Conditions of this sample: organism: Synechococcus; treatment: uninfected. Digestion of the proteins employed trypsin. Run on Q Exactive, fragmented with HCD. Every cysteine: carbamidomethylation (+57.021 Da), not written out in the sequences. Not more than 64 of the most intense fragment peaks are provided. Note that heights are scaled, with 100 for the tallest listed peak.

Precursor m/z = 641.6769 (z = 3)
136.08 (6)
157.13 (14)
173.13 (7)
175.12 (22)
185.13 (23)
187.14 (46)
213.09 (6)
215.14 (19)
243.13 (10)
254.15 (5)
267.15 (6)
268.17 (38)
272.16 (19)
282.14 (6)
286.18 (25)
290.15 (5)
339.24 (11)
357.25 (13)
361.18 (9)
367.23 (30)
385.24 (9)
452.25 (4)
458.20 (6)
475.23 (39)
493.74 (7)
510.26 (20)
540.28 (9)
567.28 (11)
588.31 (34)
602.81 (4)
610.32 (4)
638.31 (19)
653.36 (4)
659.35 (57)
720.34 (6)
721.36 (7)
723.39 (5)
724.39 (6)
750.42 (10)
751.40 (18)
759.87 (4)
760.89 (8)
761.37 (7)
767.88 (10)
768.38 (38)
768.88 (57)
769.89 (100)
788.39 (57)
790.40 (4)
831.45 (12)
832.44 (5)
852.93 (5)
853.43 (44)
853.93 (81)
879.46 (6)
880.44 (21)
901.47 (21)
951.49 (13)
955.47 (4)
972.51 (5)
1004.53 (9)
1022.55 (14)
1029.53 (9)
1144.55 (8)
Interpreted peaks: 175.12 (y1), 290.15 (y2), 361.18 (y3), 475.23 (y4), 588.31 (y5), 659.35 (y6), 788.39 (y7), 901.47 (y8), 972.51 (y9), 1029.53 (y10), 1144.55 (y11), 721.36 (y14^2+), 769.89 (y15^2+), 185.13 (b2), 286.18 (b3), 385.24 (b4), 1022.55 (b11), 458.20 (y4-17), 955.47 (y9-17), 760.89 (y15-18^2+), 761.37 (y15-17^2+), 268.17 (b3-18), 367.23 (b4-18), 1004.53 (b11-18), 157.13 (a2), 357.25 (a4), 215.14 (int. LE-28), 243.13 (int. LE), 254.15 (int. ATV-18), 272.16 (int. ATV), 282.14 (int. PPS), 510.26 (int. PPSLN(+0.98)), 567.28 (int. PPSLN(+0.98)G)
Putative peptide: IATVPPSLN(+0.98)GALEALNADR
Posterior probability: 98%
Calculated monoisotopic mass: 1922.0109 Da
Share of listed intensity explained: 58%
Order not fixed by the main ion series: I1-A2, P6-L8